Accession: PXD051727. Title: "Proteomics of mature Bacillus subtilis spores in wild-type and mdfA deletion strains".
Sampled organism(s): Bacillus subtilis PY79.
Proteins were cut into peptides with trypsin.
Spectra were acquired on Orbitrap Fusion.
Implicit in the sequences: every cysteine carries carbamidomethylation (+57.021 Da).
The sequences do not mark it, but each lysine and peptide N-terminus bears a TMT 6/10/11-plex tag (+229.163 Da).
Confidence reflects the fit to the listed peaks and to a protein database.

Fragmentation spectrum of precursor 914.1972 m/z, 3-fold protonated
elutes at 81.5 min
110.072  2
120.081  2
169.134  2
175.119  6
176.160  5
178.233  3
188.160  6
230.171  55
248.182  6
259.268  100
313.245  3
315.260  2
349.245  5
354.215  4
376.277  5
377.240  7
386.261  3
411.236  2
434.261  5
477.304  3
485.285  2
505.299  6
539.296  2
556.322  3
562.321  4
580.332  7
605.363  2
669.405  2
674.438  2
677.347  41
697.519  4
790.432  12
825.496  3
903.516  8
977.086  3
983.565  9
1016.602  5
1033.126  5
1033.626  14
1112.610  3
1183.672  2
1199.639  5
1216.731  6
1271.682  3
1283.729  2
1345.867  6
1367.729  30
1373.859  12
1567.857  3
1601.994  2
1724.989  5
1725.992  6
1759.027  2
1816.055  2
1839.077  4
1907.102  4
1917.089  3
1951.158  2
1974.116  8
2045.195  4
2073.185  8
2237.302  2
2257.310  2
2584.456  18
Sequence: FGAGN(+0.98)ILLKPASEGTGVIAGGPVR
Confidence: very high
Also possible: none
Modified residues: deamidation on N5 | Molecular formula: C118[13C]8H208N30[15N]2O35 | Error: +0.3 ppm | Backbone bonds with an ion: 17 of 23 | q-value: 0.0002 | Source protein: Small ribosomal subunit protein uS5 (rpsE, P21467) | Protein positions: 89-112 | Taxon: Bacillus subtilis | Observed mass: 2739.570 Da | Residues the ladder does not order: P10-A11, G14-T15, G16-V17, G20-V23
Peak identities: 175.119 is y1 | 485.285 is y5 | 556.322 is y6 | 669.405 is y7 | 825.496 is y9 | 983.565 is y11 | 1112.610 is y12 | 1199.639 is y13 | 1367.729 is y15 | 1724.989 is y16 | 1951.158 is y18 | 377.240 is b1 | 434.261 is b2 | 505.299 is b3 | 562.321 is b4 | 677.347 is b5 | 790.432 is b6 | 903.516 is b7 | 1016.602 is b8 | 1373.859 is b9 | 1283.729 is b23^2 | 354.215 is y3-NH3 | 411.236 is y4-NH3 | 539.296 is y6-NH3 | 349.245 is a1 | 477.304 is a3 | 1345.867 is a9 | 697.519 is internal ILLK | 120.081 is immonium F | 230.171 is cleaved tag | 1725.992 is y16 13C